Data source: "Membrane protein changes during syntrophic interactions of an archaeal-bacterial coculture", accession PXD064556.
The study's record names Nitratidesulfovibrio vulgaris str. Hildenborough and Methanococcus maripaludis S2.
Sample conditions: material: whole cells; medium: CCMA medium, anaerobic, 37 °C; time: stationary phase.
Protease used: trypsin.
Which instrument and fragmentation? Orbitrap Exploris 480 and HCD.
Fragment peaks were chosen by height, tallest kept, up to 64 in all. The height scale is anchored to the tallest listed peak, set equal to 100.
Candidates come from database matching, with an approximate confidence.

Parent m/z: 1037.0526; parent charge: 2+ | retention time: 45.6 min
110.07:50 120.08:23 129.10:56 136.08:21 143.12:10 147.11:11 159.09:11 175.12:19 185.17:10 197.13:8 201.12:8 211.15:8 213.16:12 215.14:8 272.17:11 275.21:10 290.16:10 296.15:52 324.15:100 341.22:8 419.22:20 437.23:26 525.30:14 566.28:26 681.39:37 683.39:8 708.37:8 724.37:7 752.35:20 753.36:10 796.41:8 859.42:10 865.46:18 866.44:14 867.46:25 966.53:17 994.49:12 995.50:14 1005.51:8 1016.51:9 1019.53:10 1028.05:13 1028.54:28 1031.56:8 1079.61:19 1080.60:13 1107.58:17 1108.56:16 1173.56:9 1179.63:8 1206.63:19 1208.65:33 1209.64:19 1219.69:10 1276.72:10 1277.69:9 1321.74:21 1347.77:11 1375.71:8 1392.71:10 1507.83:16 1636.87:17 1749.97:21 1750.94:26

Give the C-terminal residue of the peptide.
K (lysine).

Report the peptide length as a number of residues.
Peptide length = 17 residues.

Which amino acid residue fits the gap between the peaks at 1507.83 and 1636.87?
The gap is 129.04, which matches glutamate (E), residue mass 129.04.

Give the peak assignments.
147.11 (y1) | 275.21 (y2) | 525.30 (y4) | 681.39 (y6) | 796.41 (y7) | 867.46 (y8) | 966.53 (y9) | 1079.61 (y10) | 1208.65 (y11) | 1321.74 (y12) | 1507.83 (y13) | 1636.87 (y14) | 1749.97 (y15) | 324.15 (b2) | 437.23 (b3) | 566.28 (b4) | 752.35 (b5) | 994.49 (b7) | 1107.58 (b8) | 1206.63 (b9) | 1277.69 (b10) | 1392.71 (b11) | 129.10 (y1-18) | 419.22 (b3-18) | 296.15 (a2) | 1028.05 (precursor-18^2) | 1028.54 (precursor-17^2) | 185.17 (int. LV-28) | 213.16 (int. LV) | 110.07 (imm(H)) | 136.08 (imm(Y)) | 159.09 (imm(W)) | 995.50 (b7 13C)

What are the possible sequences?
HWIEWIELVADGVSYKK
Confidence: high

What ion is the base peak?
m/z 324.15 is assigned as b2, that is, the first 2 residues (HW), charge 1+.